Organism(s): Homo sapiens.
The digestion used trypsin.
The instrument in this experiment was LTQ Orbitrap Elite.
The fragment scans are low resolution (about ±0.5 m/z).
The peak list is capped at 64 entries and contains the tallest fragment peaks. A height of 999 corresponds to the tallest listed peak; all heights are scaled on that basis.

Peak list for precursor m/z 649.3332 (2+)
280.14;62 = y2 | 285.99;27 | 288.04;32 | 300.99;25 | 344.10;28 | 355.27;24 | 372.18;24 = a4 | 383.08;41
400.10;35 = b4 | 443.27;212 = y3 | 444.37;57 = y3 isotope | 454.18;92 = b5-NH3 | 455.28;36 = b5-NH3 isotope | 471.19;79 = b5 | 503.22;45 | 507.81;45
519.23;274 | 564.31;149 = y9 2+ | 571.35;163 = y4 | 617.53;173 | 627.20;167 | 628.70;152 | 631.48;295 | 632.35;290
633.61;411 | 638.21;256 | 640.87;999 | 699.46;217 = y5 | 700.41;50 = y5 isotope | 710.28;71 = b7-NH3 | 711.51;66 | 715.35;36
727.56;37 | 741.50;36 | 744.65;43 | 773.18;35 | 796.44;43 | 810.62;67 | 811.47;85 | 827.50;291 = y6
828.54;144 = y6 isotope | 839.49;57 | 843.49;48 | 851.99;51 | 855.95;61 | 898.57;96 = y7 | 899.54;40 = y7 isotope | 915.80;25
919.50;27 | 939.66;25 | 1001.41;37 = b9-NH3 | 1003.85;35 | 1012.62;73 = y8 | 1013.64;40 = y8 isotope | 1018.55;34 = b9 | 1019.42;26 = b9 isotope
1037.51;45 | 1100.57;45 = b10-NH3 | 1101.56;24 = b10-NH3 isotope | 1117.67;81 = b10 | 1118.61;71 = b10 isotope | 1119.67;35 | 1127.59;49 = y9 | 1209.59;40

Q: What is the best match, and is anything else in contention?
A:
* VADNAQQQYVR(+6.02) (secure)

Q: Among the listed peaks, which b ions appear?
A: b4, b5, b9 and b10.

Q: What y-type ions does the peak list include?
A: y2, y3, y4, y5, y6, y7, y8 and y9.

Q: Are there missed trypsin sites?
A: There are none.